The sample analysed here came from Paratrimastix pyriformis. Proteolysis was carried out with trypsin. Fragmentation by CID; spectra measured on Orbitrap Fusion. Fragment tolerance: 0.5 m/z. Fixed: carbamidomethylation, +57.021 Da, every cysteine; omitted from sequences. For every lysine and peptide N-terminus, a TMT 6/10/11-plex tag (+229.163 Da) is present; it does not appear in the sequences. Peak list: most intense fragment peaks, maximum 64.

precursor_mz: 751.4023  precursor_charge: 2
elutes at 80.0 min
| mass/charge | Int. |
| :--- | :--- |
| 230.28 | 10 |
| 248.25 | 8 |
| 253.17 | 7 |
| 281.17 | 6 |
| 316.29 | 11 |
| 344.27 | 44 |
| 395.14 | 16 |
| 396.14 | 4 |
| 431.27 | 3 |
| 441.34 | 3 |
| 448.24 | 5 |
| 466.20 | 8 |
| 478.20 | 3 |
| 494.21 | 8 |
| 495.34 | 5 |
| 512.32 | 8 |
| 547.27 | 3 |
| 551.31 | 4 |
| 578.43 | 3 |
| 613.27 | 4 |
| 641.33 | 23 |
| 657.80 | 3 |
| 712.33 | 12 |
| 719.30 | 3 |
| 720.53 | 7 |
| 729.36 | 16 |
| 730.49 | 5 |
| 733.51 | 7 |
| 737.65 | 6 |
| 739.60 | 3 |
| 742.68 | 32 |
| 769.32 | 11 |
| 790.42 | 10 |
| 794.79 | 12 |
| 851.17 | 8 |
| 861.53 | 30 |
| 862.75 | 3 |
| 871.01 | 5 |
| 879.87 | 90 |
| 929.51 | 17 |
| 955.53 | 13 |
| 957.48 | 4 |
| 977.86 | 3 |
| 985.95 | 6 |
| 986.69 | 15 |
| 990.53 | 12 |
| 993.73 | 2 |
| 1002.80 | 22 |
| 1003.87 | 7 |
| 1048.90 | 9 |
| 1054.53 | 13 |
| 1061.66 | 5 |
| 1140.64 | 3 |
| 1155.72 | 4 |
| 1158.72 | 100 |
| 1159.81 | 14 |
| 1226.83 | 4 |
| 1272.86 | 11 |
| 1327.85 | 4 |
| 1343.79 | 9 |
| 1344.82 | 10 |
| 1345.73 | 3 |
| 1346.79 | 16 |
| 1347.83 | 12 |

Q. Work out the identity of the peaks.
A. y4+ (448.24), y5+ +V (547.27), y6+ +W (733.51), y7+ +G (790.42), y8+ +A (861.53), y9+ +E (990.53), y10+ +A (1061.66), y11+ +P (1158.72), b1+ +N (344.27), b2+ +P (441.34), b3+ +A (512.32), b4+ +E (641.33), b5+ +A (712.33), b6+ +G (769.32), b7+ +W (955.53), b8+ +V (1054.53), b9+ +T (1155.72), y11-H2O+ (1140.64), b3-H2O+ (494.21), a1+ (316.29), a4+ (613.27), precursor-H2O++ (742.68), y11+ iso1 (1159.81)

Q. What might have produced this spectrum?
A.
1) NPAEAGWVTATR (firm)

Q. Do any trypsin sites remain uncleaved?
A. It has none.